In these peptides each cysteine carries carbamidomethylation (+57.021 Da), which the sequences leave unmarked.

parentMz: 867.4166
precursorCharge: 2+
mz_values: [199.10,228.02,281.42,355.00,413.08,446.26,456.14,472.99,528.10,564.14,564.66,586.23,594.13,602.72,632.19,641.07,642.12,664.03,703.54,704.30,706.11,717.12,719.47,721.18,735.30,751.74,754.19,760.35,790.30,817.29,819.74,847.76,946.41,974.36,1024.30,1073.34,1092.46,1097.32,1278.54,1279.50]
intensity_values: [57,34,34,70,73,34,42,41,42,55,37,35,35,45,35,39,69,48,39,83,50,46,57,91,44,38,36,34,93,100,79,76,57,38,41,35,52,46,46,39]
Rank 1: DNPEWFQGTADAVRK, 0.90
Elemental formula: C76H112N22O25; Error: +1.0 ppm; Matched intensity: 25%; Bond coverage: 5 of 14; Neutral mass: 1732.819 Da
Ions assigned: 456.14 = b4+, 642.12 = b5+, 704.30 = y12++, 760.35 = y7+, 817.29 = y8+, 974.36 = b8+, 1092.46 = y10+, 1278.54 = y11+, 1279.50 = y11+ M+1

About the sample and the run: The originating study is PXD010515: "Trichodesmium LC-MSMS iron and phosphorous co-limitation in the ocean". Organism: Trichodesmium erythraeum IMS101. Proteins extracted, embedded in polyacrylamide tube gel, reduced, alkylated, trypsin digested, peptides extracted; label-free LC-MS/MS on Orbitrap Fusion. Conditions of this sample: strain: IMS101. Peptides were produced with trypsin as the protease. The instrument in this experiment was Orbitrap Fusion. Low-resolution MS/MS; allow 0.5 m/z on fragment masses.